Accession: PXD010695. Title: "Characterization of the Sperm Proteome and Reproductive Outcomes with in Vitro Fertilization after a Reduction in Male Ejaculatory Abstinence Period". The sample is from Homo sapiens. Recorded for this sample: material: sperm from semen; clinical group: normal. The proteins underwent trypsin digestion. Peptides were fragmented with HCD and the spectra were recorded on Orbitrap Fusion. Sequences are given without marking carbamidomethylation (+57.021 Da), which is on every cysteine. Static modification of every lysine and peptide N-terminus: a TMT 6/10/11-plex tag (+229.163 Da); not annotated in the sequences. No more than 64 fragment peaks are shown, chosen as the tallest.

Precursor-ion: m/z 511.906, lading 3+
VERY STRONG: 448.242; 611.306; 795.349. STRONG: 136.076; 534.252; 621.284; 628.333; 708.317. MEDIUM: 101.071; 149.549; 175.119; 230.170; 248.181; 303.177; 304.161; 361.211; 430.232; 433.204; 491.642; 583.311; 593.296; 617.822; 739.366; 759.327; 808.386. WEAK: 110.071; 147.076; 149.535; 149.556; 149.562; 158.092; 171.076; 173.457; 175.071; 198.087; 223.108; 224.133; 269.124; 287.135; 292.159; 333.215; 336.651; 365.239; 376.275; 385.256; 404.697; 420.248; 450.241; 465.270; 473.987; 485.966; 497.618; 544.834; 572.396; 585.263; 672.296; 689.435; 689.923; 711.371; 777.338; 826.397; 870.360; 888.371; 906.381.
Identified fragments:
| m/z | ion |
|---|---|
| 448.242 | b2 |
| 611.306 | b3 |
| 795.349 | y7 |
| 136.076 | immonium Y |
| 621.284 | y5 |
| 708.317 | y6 |
| 534.252 | y4 |
| 583.311 | a3 |
| 739.366 | b4 |
| 304.161 | y2 |
| 175.119 | y1 |
| 361.211 | b1 |
| 101.071 | immonium Q |
| 430.232 | b2-H2O |
| 433.204 | y3 |
| 230.170 | whole tag |
| 593.296 | b3-H2O |
| 808.386 | b5-H2O |
| 906.381 | y8-NH3 |
| 777.338 | y7-H2O |
| 420.248 | a2 |
| 711.371 | a4 |
| 826.397 | b5 |
| 147.076 | SS-CO internal |
| 158.092 | y1-NH3 |
| 287.135 | y2-NH3 |
| 333.215 | a1 |
| 175.071 | SS internal |
Sequence: MSYQSSSTEER
Confidence in the match: 0.99
Modified residues: only the fixed ones; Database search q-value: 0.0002